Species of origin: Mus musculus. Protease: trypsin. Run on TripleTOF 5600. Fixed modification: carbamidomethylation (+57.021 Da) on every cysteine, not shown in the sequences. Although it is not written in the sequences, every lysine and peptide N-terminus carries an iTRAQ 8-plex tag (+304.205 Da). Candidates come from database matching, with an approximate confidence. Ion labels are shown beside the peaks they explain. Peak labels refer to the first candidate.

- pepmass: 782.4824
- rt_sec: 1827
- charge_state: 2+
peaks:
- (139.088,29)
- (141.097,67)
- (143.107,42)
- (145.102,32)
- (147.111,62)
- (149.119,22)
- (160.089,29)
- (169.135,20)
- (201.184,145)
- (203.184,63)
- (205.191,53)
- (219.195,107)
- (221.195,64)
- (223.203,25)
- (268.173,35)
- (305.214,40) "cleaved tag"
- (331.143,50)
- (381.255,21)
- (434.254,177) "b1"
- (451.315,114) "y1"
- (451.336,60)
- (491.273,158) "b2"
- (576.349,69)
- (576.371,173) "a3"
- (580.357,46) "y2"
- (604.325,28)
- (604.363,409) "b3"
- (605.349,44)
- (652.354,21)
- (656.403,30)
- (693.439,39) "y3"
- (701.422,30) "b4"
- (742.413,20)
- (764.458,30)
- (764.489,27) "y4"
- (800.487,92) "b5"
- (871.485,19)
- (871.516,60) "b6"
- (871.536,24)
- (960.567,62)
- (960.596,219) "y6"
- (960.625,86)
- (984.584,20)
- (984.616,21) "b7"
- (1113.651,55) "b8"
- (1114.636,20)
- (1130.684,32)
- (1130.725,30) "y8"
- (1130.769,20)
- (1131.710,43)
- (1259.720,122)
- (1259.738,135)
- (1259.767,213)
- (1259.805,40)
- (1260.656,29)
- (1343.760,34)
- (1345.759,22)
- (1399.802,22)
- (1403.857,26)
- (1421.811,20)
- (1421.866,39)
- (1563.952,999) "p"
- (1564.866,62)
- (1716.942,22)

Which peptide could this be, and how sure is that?
EGLPVALEK
Certainty: 99%

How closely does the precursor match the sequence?
We calculate m/z 782.4819, so the error is +0.6 ppm.

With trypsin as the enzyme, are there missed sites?
Count: 0.

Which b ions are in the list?
b1, b2, b3, b4, b5, b6, b7 and b8.